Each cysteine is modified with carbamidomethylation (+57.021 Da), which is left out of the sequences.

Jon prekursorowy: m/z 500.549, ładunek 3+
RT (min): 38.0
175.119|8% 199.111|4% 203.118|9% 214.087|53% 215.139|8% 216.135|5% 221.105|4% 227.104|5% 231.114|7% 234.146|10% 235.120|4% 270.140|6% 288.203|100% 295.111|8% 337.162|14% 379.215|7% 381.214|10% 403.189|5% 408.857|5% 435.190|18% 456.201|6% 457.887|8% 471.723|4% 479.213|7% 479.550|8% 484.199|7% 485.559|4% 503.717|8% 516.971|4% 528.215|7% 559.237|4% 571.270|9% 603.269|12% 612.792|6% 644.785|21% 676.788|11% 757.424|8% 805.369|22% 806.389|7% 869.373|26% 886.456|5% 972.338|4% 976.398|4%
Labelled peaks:
y2 +SK 234.146
y3 +F 381.214
y7 869.373
y7++ 435.190
y8++ +H 503.717
y10++ +AQ 603.269
y11++ +M(+15.99) 676.788
b2 +FM(+15.99) 295.111
y2-H2O 216.135
y4-NH3 479.213
y7-CH4SO++ 403.189
y8-CH4SO++ 471.723
y9-NH3++ 559.237
y10-CH4SO++ 571.270
y11-CH4SO++ 644.785
b2-CH4SO 231.114
int. AQH 337.162
int. M(+15.99)AQH 484.199
Top candidate: FM(+15.99)AQHPEM(+15.99)DFSK (99%)
PTMs: oxidation on M2 and oxidation on M8
Elemental formula: C65H94N16O21S2
Monoisotopic mass: 1498.6221 Da
Intensity explained: 38%
Species: Ramazzottius varieornatus
Residues the ladder does not order: A3-Q4, P6-D9, S11-K12

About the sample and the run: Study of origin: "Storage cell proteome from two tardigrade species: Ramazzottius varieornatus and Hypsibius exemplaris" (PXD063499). The study covers Ramazzottius varieornatus and Hypsibius exemplaris. Sample details: material: storage cells; treatment: starved 48 h. Digestion enzyme: trypsin. Spectra were acquired by HCD fragmentation; the instrument was Orbitrap Exploris 480.